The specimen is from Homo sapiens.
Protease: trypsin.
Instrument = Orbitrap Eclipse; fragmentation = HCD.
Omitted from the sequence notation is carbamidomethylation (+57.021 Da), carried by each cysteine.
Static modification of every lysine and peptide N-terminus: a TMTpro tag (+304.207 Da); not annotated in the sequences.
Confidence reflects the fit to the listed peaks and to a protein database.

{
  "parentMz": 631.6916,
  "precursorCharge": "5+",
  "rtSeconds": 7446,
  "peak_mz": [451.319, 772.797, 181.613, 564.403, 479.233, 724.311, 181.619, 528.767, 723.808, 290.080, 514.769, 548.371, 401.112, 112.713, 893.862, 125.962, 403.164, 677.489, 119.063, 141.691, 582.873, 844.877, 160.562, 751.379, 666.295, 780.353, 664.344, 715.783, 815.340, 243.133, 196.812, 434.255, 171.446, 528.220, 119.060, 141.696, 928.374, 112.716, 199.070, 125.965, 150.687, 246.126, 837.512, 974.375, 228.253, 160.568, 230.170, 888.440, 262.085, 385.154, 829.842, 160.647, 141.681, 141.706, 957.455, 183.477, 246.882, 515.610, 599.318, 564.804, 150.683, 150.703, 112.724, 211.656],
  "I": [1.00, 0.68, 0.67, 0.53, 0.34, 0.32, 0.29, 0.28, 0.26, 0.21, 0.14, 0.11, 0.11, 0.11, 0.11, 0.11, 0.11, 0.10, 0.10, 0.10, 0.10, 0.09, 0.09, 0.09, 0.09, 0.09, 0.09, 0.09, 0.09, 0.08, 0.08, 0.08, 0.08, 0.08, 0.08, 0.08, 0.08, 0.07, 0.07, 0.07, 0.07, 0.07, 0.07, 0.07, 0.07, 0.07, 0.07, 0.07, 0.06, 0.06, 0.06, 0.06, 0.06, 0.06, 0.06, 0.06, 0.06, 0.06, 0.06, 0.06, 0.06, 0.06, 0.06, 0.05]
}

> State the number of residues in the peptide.
Residues: 20.

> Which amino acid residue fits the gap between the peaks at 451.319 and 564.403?
The match is leucine or isoleucine (L/I): gap 113.084, residue mass 113.084.

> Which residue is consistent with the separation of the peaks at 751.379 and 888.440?
Peak-to-peak difference 137.061; matches histidine (H), residue mass 137.059.

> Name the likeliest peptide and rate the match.
ETESHS[+79.9663]VCDDIECELECLLK (confidence 0.95)

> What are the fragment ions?
451.319 → y1 +K
564.403 → y2 +L
677.489 → y3 +L
837.512 → y4 +C
434.255 → b1 +E
664.344 → b3 +TE
751.379 → b4 +S
888.440 → b5 +H
528.220 → b6(2+) +S[+79.9663]
772.797 → b10(2+)
893.862 → b12(2+) +IE
957.455 → b6-H3PO4
479.233 → b6-H3PO4(2+)
528.767 → b7-H3PO4(2+)
666.295 → b9-H3PO4(2+)
723.808 → b10-H3PO4(2+)
780.353 → b11-H3PO4(2+)
844.877 → b12-H3PO4(2+)
243.133 → int. IE
262.085 → int. EC-CO
290.080 → int. EC
385.154 → int. IEC-H2O
403.164 → int. IEC
724.311 → b10-H3PO4(2+) iso1

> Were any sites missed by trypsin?
No missed sites.

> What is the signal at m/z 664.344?
m/z 664.344 is due to b3, that is, the first 3 residues (ETE), charge 1+.

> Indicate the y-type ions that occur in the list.
y1, y2, y3 and y4.